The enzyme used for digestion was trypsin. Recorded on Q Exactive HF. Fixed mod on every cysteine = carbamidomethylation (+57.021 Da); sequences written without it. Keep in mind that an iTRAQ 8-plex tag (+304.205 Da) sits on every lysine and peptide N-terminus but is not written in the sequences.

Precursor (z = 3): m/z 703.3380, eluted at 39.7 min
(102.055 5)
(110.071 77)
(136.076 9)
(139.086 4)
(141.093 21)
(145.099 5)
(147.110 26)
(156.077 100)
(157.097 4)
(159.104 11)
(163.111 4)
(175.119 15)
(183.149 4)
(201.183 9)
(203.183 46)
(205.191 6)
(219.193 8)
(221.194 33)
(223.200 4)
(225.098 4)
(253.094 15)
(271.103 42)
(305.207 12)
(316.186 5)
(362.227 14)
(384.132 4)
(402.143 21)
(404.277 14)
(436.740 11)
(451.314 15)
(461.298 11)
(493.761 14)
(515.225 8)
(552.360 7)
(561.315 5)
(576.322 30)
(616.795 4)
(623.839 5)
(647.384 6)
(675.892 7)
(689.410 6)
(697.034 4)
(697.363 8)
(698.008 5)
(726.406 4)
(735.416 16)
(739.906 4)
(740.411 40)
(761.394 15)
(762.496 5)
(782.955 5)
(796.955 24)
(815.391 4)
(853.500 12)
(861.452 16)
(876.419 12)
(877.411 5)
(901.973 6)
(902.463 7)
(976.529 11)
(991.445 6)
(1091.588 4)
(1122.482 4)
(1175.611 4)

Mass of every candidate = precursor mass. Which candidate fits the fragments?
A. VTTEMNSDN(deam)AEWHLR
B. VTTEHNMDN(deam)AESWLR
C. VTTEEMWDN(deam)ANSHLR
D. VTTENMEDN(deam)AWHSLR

B = VTTEHNMDN(deam)AESWLR.

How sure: high, 99%
Fragment matches: {"110.07": "imm(H)", "735.42": "b4", "761.39": "y6", "175.12": "y1", "493.76": "b6²⁺", "404.28": "b1", "876.42": "y7", "436.74": "b5²⁺", "991.45": "y8", "102.06": "imm(E)", "561.32": "y4", "1122.48": "y9", "616.80": "b8²⁺"}